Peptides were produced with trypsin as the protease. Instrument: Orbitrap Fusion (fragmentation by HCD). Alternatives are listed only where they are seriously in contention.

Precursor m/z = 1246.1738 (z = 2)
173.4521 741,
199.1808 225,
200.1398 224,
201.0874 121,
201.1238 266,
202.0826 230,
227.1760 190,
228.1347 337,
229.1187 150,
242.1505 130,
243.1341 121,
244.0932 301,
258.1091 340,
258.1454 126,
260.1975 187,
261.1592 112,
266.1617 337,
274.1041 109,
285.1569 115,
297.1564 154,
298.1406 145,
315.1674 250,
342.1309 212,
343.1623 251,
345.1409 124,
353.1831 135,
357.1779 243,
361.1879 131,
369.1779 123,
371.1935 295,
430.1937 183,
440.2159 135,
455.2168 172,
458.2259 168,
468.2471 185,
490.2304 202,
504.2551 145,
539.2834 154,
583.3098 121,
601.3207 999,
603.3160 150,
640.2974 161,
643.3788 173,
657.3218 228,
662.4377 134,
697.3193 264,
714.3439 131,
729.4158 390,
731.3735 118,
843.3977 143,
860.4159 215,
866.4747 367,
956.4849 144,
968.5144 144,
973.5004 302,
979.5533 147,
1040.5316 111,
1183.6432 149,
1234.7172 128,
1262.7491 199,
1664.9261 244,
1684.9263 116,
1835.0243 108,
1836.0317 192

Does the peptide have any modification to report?
No modification to report.

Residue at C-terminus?
K, lysine.

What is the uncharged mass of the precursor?
The calculation (m/z − 1.00728) × 2 returns 2490.333 Da.

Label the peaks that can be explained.
b2 (202.0826); int GIS (258.1454); y2 (260.1975); int NLG (285.1569); b3-H2O (297.1564); b3-NH3 (298.1406); b3 (315.1674); int PED (342.1309); int LDN (343.1623); b4 (430.1937); int PEDL (455.2168); y5-H2O (583.3098); y5 (601.3207); b6-NH3 (640.2974); b6 (657.3218); b7-NH3 (697.3193); b7 (714.3439); y6 (729.4158); y7 (866.4747); y8 (979.5533); y11 (1262.7491); y15 (1664.9261); y17 (1835.0243); y17 M+1 (1836.0317)

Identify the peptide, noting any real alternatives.
NSLDNLGISSLDGLLLHKPEDLK
Match probability: 0.99
Other contenders: none close

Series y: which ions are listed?
y2, y5, y6, y7, y8, y11, y15 and y17.

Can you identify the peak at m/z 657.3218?
What appears at m/z 657.3218 is b6, namely the first 6 residues (NSLDNL), charge 1+.

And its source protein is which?
Oxidoreductase, aldo/keto reductase family protein (HMPREF0397_1947, D5RFG2), residues 89 to 111.